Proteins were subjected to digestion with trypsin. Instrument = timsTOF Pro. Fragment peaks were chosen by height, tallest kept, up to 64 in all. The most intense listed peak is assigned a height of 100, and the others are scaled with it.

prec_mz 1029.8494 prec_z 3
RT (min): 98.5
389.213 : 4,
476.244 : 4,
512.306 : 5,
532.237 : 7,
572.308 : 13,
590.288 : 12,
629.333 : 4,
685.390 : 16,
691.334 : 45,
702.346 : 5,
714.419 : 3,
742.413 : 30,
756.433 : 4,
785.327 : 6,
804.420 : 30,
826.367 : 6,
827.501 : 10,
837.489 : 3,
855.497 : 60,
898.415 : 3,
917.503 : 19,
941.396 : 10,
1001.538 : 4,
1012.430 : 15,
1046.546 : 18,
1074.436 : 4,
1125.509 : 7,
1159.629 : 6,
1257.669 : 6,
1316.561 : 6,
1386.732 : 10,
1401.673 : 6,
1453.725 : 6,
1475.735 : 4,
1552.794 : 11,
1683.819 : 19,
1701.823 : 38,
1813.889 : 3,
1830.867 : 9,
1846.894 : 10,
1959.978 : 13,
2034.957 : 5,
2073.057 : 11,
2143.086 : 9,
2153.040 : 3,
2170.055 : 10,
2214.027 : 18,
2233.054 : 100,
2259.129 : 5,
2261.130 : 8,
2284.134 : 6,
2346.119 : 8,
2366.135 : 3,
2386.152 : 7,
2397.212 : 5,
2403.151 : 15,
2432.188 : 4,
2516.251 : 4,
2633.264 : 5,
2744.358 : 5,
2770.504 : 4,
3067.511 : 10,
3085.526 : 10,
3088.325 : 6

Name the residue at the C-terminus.
Residue: arginine (R).

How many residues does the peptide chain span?
28 residues long.

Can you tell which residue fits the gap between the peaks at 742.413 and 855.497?
The peaks are 113.084 apart, matching leucine or isoleucine (L/I) with residue mass 113.084.

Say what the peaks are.
mz,ion
2233.054,y20
855.497,b8
691.334,y6
1701.823,y15
804.420,y7
742.413,b7
1683.819,y15-H2O
917.503,y8
1046.546,y9
685.390,b6
2403.151,y22
572.308,b5
590.288,y5
1386.732,b13
827.501,a8
1830.867,y16
2346.119,y21
532.237,PTGFE internal
2386.152,y22-NH3
2284.134,b21
1159.629,y10
2397.212,b22
2034.957,y18
2744.358,y25
2516.251,y23
389.213,y3
476.244,y4
1475.735,y13
2153.040,b20-H2O
714.419,a7
1813.889,b17
837.489,b8-H2O

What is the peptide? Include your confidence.
MVILDIGLPTGFEPENSDLELLTNSVDR (99%)
Probably co-isolated: YQVFHPPVSMPVAVMYLLADGDFGTSSR, charge 3, m/z 1028.84; its peaks: y8 826.367, y9 941.396, y10 1012.430, y11 1125.509, b13 1453.725, b14 1552.794, b16 1846.894, b17 1959.978, b18 2073.057, b20 2259.129